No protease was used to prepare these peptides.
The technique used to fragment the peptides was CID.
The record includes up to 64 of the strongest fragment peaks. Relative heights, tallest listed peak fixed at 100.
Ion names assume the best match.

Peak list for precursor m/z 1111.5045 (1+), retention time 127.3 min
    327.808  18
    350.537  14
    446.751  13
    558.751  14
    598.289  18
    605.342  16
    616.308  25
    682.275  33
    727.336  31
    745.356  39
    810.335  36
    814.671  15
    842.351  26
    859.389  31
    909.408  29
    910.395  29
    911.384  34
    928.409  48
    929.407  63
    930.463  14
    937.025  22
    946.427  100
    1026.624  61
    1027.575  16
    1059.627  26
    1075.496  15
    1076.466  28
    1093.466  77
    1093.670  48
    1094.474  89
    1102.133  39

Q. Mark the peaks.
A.
y5 682.275
y6 810.335
y7 909.408
b5 616.308
b6 745.356
b7 859.389
b8 946.427
b5-H2O 598.289
b6-H2O 727.336
b7-NH3 842.351
b8-H2O 928.409
b8-NH3 929.407
p-NH3 1094.474

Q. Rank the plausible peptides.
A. TTVQWENSF (confidence 99%)